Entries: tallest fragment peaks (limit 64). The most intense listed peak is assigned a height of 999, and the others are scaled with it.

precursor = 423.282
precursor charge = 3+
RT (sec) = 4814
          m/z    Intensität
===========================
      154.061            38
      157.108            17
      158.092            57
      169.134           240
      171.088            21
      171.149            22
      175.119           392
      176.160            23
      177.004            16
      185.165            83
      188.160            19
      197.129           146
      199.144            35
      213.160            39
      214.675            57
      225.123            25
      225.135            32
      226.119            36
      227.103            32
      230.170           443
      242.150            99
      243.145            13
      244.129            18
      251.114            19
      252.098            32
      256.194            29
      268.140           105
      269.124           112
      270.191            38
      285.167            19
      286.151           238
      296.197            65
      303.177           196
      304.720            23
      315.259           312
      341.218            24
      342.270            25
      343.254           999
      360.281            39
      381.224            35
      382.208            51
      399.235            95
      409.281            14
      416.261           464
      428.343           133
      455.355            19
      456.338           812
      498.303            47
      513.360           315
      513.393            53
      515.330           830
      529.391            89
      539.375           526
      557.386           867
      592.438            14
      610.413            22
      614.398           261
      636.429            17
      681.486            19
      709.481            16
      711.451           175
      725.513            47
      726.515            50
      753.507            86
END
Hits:
1) [TMT6plex]-LITPVVLQR | 99%
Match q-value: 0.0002
Observed mass: 1266.824 Da
Order taken from the database: none
Interpreted peaks:
b1 343.254
b3 557.386
y4 515.330
b2 456.338
b3-H2O 539.375
y3 416.261
cleaved tag 230.170
y1 175.119
a1 315.259
y5 614.398
int. PV-CO 169.134
y2-NH3 286.151
y2 303.177
y6 711.451
int. PV 197.129
a2 428.343
int. LQ 242.150
y3-NH3 399.235
a3 529.391
b5 753.507
int. VL-CO 185.165
int. PVV 296.197
y1-NH3 158.092
y4-NH3 498.303
a5 725.513
int. VL 213.160
int. VV 199.144
int. VLQ 341.218
int. VV-CO 171.149
y2-H2O 285.167
b4-H2O 636.429
y1-H2O 157.108
int. PVVL 409.281

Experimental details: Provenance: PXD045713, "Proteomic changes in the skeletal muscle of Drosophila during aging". In terms of species, the sample is from Drosophila melanogaster. Sample details: run type: fraction series; strain: w1118; material: thorax (skeletal muscle), male; mixed conditions: age 1 week and 8 weeks; fraction: 15. Enzyme: trypsin. Fragmentation by HCD; spectra measured on Orbitrap Fusion.